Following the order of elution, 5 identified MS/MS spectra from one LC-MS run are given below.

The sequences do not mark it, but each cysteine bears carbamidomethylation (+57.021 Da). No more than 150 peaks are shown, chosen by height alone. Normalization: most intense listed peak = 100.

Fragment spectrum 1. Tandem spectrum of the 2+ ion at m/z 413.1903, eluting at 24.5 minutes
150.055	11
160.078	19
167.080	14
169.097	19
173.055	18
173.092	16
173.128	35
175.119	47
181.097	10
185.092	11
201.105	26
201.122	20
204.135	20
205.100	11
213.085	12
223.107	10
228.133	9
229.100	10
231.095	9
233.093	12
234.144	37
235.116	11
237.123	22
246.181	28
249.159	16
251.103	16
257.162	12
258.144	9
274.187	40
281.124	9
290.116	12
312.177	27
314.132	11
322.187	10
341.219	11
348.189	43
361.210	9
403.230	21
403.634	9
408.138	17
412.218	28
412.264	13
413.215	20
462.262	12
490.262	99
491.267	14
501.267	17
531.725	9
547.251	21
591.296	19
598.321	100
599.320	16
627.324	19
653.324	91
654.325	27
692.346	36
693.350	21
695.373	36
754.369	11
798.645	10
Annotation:
* 175.119 = y1
* 274.187 = y2
* 403.230 = y3
* 490.262 = y4
* 653.324 = y5
* 173.055 = b2
* 257.162 = y2-NH3
* 237.123 = y4-NH3++
* 491.267 = y4 13C
* 654.325 = y5 13C
Top hit: GDYSEVR [99%]

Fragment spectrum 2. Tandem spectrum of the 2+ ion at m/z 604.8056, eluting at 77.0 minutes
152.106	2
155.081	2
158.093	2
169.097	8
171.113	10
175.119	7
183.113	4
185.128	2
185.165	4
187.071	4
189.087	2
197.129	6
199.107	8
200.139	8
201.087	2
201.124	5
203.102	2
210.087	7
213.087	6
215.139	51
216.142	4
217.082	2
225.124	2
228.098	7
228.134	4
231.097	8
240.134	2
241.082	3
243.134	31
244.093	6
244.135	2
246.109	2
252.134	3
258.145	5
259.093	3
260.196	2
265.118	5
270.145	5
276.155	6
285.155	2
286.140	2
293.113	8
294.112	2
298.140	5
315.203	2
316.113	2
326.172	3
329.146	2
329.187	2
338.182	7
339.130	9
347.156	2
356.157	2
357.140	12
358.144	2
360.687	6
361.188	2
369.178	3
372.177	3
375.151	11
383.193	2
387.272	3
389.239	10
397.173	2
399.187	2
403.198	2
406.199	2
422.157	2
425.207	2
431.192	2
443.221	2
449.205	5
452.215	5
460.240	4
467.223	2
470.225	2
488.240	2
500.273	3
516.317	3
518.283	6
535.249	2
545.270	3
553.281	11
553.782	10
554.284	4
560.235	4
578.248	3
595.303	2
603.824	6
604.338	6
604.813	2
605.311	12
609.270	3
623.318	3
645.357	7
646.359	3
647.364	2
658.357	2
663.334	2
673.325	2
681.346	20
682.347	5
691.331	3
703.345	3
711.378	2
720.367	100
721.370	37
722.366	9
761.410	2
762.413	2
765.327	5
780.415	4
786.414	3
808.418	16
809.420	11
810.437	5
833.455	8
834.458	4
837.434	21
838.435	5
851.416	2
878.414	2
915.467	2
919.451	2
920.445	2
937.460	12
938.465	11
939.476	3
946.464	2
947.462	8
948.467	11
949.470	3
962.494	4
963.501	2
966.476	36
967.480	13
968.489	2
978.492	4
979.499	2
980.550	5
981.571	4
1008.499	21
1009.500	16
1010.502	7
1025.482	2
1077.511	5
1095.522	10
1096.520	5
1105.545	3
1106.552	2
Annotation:
* 276.155 = y2
* 389.239 = y3
* 518.283 = y4
* 681.346 = y5
* 780.415 = y6
* 837.434 = y7
* 966.476 = y8
* 1095.522 = y9
* 243.134 = b2
* 372.177 = b3
* 691.331 = b6
* 258.145 = y2-H2O
* 500.273 = y4-H2O
* 663.334 = y5-H2O
* 948.467 = y8-H2O
* 1077.511 = y9-H2O
* 225.124 = b2-H2O
* 673.325 = b6-H2O
* 215.139 = a2
* 286.140 = internal EGV
* 316.113 = internal EEG
* 406.199 = internal YEI
* 449.205 = internal EGVY
* 216.142 = a2 13C
* 244.135 = b2 13C
* 682.347 = y5 13C
* 838.435 = y7 13C
* 949.470 = y8-H2O 13C
* 967.480 = y8 13C
* 968.489 = y8 13C2
* 1096.520 = y9 13C
Top hit: LEEGVYEIEK [99%]

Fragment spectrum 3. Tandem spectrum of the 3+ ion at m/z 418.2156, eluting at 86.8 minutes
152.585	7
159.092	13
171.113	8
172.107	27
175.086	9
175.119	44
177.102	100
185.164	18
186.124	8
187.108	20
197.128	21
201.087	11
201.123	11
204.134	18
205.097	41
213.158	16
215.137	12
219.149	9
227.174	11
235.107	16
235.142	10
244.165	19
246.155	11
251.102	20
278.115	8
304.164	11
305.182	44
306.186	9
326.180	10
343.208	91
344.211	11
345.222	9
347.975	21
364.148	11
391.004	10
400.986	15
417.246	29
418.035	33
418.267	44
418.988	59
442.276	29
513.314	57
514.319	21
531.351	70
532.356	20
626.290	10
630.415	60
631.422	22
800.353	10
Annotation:
* 175.119 = y1
* 246.155 = y2
* 343.208 = y3
* 172.107 = y3++
* 442.276 = y4
* 513.314 = y5
* 278.115 = b3
* 326.180 = y3-NH3
* 364.148 = internal YAE
* 344.211 = y3 13C
* 514.319 = y5 13C
Top hit: GGYAEYVAVPAR [99%]
Likely interfering peptide: GFVILTGK, charge 2, m/z 417.76; its peaks: y2 204.134, b2 205.097, b3 304.164, y3 305.182, b4 417.246, y4 418.267, y5 531.351, y6 630.415

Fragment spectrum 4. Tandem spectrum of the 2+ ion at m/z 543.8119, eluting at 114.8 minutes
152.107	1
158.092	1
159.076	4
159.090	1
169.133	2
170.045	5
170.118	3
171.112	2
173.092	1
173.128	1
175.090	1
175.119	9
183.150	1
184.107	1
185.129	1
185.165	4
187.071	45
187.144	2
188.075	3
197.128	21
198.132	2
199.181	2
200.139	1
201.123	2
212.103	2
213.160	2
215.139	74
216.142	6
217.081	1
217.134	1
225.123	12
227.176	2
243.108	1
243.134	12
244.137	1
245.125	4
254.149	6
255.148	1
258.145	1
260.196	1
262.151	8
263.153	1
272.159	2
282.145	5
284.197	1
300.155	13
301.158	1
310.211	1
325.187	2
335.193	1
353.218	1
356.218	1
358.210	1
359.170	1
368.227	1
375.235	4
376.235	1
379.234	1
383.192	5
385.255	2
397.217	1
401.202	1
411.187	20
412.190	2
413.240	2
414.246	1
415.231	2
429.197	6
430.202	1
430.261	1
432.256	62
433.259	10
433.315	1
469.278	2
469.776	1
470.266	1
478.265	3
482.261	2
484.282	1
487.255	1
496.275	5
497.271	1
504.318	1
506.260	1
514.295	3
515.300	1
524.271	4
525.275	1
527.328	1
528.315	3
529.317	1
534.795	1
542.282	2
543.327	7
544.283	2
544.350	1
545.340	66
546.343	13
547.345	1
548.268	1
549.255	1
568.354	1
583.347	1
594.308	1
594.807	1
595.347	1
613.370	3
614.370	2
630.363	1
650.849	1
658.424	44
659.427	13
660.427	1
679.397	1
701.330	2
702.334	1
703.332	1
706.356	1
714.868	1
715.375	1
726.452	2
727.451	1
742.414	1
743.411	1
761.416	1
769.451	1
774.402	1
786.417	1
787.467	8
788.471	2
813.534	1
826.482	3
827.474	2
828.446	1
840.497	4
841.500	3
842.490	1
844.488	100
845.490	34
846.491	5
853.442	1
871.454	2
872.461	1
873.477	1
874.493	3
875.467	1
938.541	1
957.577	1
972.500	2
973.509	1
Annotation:
* 175.119 = y1
* 262.151 = y2
* 375.235 = y3
* 432.256 = y4
* 658.424 = y6
* 787.467 = y7
* 844.488 = y8
* 957.577 = y9
* 243.134 = b2
* 300.155 = b3
* 429.197 = b4
* 158.092 = y1-NH3
* 245.125 = y2-NH3
* 358.210 = y3-NH3
* 414.246 = y4-H2O
* 415.231 = y4-NH3
* 527.328 = y5-H2O
* 528.315 = y5-NH3
* 769.451 = y7-H2O
* 826.482 = y8-H2O
* 225.123 = b2-H2O
* 282.145 = b3-H2O
* 411.187 = b4-H2O
* 524.271 = b5-H2O
* 215.139 = a2
* 272.159 = a3
* 401.202 = a4
* 159.076 = internal GE-CO
* 171.112 = internal IG
* 173.128 = internal LS-CO
* 187.071 = internal GE
* 199.181 = internal IL-CO
* 201.123 = internal LS
* 227.176 = internal IL
* 258.145 = internal GLS
* 284.197 = internal ILG
* 356.218 = internal EIL
* 413.240 = internal IGEI
* 188.075 = internal GE 13C
* 216.142 = a2 13C
* 244.137 = b2 13C
* 263.153 = y2 13C
* 301.158 = b3 13C
* 376.235 = y3 13C
* 412.190 = b4-H2O 13C
* 430.202 = b4 13C
* 433.259 = y4 13C
* 525.275 = b5-H2O 13C
* 529.317 = y5-NH3 13C
* 659.427 = y6 13C
* 660.427 = y6 13C2
* 788.471 = y7 13C
* 845.490 = y8 13C
* 846.491 = y8 13C2
Top hit: EIGEILGLSR [99%]

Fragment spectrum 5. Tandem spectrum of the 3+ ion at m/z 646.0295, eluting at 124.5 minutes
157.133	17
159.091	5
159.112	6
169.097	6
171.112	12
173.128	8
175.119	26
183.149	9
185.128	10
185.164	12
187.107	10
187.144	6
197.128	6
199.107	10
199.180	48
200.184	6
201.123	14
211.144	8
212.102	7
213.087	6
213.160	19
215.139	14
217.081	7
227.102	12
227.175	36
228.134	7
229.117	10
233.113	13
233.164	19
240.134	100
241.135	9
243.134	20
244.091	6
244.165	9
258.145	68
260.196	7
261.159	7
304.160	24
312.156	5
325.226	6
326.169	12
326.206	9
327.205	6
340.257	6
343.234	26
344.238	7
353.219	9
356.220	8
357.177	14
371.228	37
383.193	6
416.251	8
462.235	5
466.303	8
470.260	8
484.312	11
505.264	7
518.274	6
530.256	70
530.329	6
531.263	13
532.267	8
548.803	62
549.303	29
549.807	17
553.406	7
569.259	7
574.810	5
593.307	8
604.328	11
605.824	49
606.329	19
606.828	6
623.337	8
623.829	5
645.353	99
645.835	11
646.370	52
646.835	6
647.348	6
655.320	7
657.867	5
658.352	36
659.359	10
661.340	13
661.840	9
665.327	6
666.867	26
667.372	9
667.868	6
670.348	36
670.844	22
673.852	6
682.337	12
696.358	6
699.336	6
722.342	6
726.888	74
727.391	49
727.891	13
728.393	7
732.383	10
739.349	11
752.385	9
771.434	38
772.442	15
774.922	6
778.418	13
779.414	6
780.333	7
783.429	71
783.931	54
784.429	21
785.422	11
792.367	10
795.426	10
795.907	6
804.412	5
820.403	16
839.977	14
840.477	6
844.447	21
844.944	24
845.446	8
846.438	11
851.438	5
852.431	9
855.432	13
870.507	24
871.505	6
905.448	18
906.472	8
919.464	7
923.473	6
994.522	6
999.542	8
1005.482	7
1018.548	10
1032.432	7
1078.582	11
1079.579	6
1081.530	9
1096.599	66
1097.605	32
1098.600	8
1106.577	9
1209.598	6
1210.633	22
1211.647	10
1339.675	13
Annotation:
* 175.119 = y1
* 304.160 = y2
* 530.256 = y4
* 658.352 = y5
* 771.434 = y6
* 870.507 = y7
* 999.542 = y8
* 1096.599 = y9
* 548.803 = y9++
* 1210.633 = y10
* 605.824 = y10++
* 1339.675 = y11
* 670.348 = y11++
* 726.888 = y12++
* 783.429 = y13++
* 839.977 = y14++
* 258.145 = b3
* 371.228 = b4
* 484.312 = b5
* 1078.582 = y9-H2O
* 661.340 = y11-H2O++
* 774.922 = y13-NH3++
* 240.134 = b3-H2O
* 353.219 = b4-H2O
* 466.303 = b5-H2O
* 343.234 = a4
* 173.128 = internal SL-CO
* 185.164 = internal VL-CO
* 199.107 = internal PE-CO
* 199.180 = internal LI-CO
* 201.123 = internal SL
* 212.102 = internal NP
* 213.160 = internal VL
* 215.139 = internal LE-CO
* 227.102 = internal PE
* 227.175 = internal LI
* 229.117 = internal EV
* 243.134 = internal LE
* 244.091 = internal EN
* 326.169 = internal PEV
* 340.257 = internal LII
* 356.220 = internal ILE
* 357.177 = internal LEN
* 470.260 = internal ILEN
* 200.184 = internal LI-CO 13C
* 241.135 = b3-H2O 13C
* 344.238 = a4 13C
* 531.263 = y4 13C
* 532.267 = y4 13C2
* 549.303 = y9++ 13C
* 549.807 = y9++ 13C2
* 606.329 = y10++ 13C
* 606.828 = y10++ 13C2
* 659.359 = y5 13C
* 661.840 = y11-H2O++ 13C
* 670.844 = y11++ 13C
* 727.391 = y12++ 13C
* 727.891 = y12++ 13C2
* 728.393 = y12++ 13C3
* 772.442 = y6 13C
* 783.931 = y13++ 13C
* 784.429 = y13++ 13C2
* 840.477 = y14++ 13C
* 871.505 = y7 13C
* 1079.579 = y9-H2O 13C
* 1097.605 = y9 13C
* 1098.600 = y9 13C2
Top hit: GSLIILENPEVLKPEER [99%]

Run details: The sample originates from Aquifex aeolicus. Experimental condition: strain: VF5; material: cells; medium: SME mineral medium with thiosulfate under H2/CO2; time: late exponential phase; extract: total protein extract (5% SDS), S-Trap digestion. Proteins were subjected to digestion with trypsin. Instrument and fragmentation method: Q Exactive, HCD.